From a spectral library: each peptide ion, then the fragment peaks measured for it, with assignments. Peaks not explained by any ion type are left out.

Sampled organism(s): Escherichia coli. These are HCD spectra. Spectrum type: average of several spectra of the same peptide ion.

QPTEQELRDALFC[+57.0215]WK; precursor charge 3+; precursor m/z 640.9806
101.0714/59 <a1>
102.0554/80 <immonium E>
120.0810/195 <immonium F>
129.1023/258 <y1-H2O>
130.0864/98 <y1-NH3>
133.0430/71 <immonium C(cam)>
147.1129/164 <y1>
159.0916/253 <immonium W>
203.1026/65 <int TE-CO>
208.1082/105 <b2-H2O>
209.0920/217 <b2-NH3>
231.0979/118 <int TE>
310.1402/71 <b3-NH3>
333.1922/160 <y2>
359.1574/60 <int TEQ>
493.2223/92 <y3>
548.2741/86 <y8++>
604.8152/214 <y9++>
632.3174/80 <b11-H2O++>
634.9768/1000 <precursor-H2O+++>
669.3376/137 <y10++>
695.2950/65 <b6-H2O>
696.2900/47 <b6-NH3>
706.3526/71 <b12-NH3++>
724.3611/60 <y11-H2O++>
724.8522/139 <y11-NH3++>
733.3677/237 <y11++>
753.3709/82 <y5>
785.8700/144 <b13-H2O++>
788.8768/73 <y12-H2O++>
797.8848/137 <y12++>
824.4156/53 <y6>
848.4122/239 <y13++>
Match probability: 0.99

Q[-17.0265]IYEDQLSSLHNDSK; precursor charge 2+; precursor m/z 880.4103
129.1024/153 <y1-H2O>
130.0864/63 <y1-NH3>
136.0758/1000 <immonium Y>
147.1129/113 <y1>
197.1285/73 <a2>
216.1341/44 <y2-H2O>
227.0662/42 <int ED-H2O>
234.1448/384 <y2>
244.0927/96 <int DQ>
245.0762/35 <int ED>
252.1088/36 <int HN>
265.1181/70 <int YE-CO>
293.1131/352 <int YE>
349.1713/77 <y3>
355.1247/85 <int EDQ-H2O>
360.1921/65 <a3>
367.1353/47 <int HND>
373.1357/108 <int EDQ>
388.1866/296 <b3>
390.1295/65 <int YED-H2O>
408.1401/317 <int YED>
463.2147/255 <y4>
517.2295/161 <b4>
536.1983/89 <int YEDQ>
555.7803/37 <y10-H2O++>
556.2757/79 <y10-NH3++>
582.2625/39 <y5-H2O>
583.2490/40 <y5-NH3>
600.2737/343 <y5>
622.2992/62 <y11++>
632.2565/167 <b5>
686.8204/46 <y12++>
713.3577/113 <y6>
742.3085/33 <b6-H2O>
760.3159/100 <b6>
768.3531/70 <y13++>
800.3894/228 <y7>
869.4130/60 <y8-H2O>
870.3998/57 <y8-NH3>
871.4028/85 <precursor-H2O++>
873.3992/137 <b7>
887.4213/607 <y8>
982.4915/36 <y9-H2O>
983.4823/35 <y9-NH3>
1000.5057/292 <y9>
1111.5402/106 <y10-NH3>
1128.5652/78 <y10>
1225.5900/35 <y11-H2O>
1226.5696/44 <y11-NH3>
1227.5846/48 <y11-NH3 M+1>
1243.5922/171 <y11>
1297.6053/35 <b11>
1372.6368/61 <y12>
1526.6758/86 <b13>
Match probability: 0.99

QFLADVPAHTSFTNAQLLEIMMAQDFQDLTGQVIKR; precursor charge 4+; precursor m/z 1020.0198
300.1556/439 <int LAD>
303.2134/323 <y2>
372.1914/845 <b3-NH3>
389.2210/598 <b3>
416.2985/336 <y3>
443.2308/307 <b4-NH3>
557.2722/604 <b5-H2O>
558.2569/983 <b5-NH3>
652.8711/358 <y11++>
656.3360/408 <b6-H2O>
657.3283/404 <b6-NH3>
700.4475/554 <y6>
791.8887/229 <b15-H2O++>
792.3801/512 <b15-NH3++>
809.9264/463 <y14++>
824.4384/502 <b8-H2O>
855.9143/403 <b16-H2O++>
856.4116/691 <b16-NH3++>
875.4517/633 <y15++>
912.4587/340 <b17-H2O++>
912.9554/565 <b17-NH3++>
914.5882/621 <y8>
940.9768/876 <y16++>
997.5140/769 <y17++>
1015.7683/281 <precursor-NH3++++>
1016.0179/370 <precursor-NH3++++ M+1>
1029.6060/511 <y9>
1033.5269/395 <y27+++>
1062.0405/868 <y18++>
1090.5504/238 <b20-NH3++>
1118.5814/1000 <y19++>
1135.2445/300 <y30+++>
1157.6650/539 <y10>
1175.1292/567 <y20++>
1304.7404/630 <y11>
1419.7628/781 <y12>
1499.2656/222 <y26++>
1547.8267/530 <y13>
1583.7642/304 <b15-NH3>
1618.8567/753 <y14>
1749.8986/412 <y15>
1880.9366/345 <y16>
Match probability: 0.99

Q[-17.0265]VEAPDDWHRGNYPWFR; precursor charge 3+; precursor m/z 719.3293
173.0935/28 <int EA-CO>
175.1205/97 <y1>
183.1143/313 <a2>
201.0887/77 <int EA>
211.1095/275 <b2>
213.0885/34 <int PD>
312.1577/77 <a3>
328.1166/72 <int PDD>
340.1531/367 <b3>
411.1906/28 <b4>
548.2826/74 <y8++>
605.3245/106 <y4>
606.2908/56 <y14+++>
616.8120/92 <y9++>
701.3397/29 <y10-NH3++>
709.8516/281 <y10++>
767.3649/254 <y11++>
864.3998/45 <y13-H2O++>
864.8970/99 <y13-NH3++>
873.4064/1000 <y13++>
908.9255/173 <y14++>
939.4537/60 <y7>
964.4405/45 <y15-H2O++>
973.4405/59 <y15++>
Match probability: 0.99

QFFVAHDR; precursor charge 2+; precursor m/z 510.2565
72.0816/706 <immonium V>
84.0452/210 <immonium Q-NH3>
101.0715/260 <a1>
110.0718/922 <immonium H>
120.0812/1000 <immonium F>
175.1193/612 <y1>
248.1384/257 <a2>
258.1232/261 <b2-H2O>
290.1464/108 <y2>
405.1934/101 <b3-H2O>
406.1785/143 <b3-NH3>
423.2020/117 <b3>
427.2046/219 <y3>
498.2422/717 <y4>
501.2515/343 <precursor-H2O++>
597.3122/401 <y5>
744.3805/553 <y6>
Match probability: 0.99

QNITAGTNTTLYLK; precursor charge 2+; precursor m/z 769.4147
129.1022/712 <y1-H2O>
136.0756/410 <immonium Y>
147.1126/158 <y1>
225.0977/455 <b2-H2O>
226.0821/470 <b2-NH3>
243.1086/1000 <b2>
260.1967/136 <y2>
339.1666/131 <b3-NH3>
356.1935/137 <b3>
423.2603/139 <y3>
440.2137/272 <b4-NH3>
536.3448/90 <y4>
953.5225/105 <y8>
1010.5540/628 <y9>
1081.5892/363 <y10>
1097.5497/99 <b11-H2O>
1182.6349/647 <y11>
1295.7115/87 <y12>
Match probability: 0.99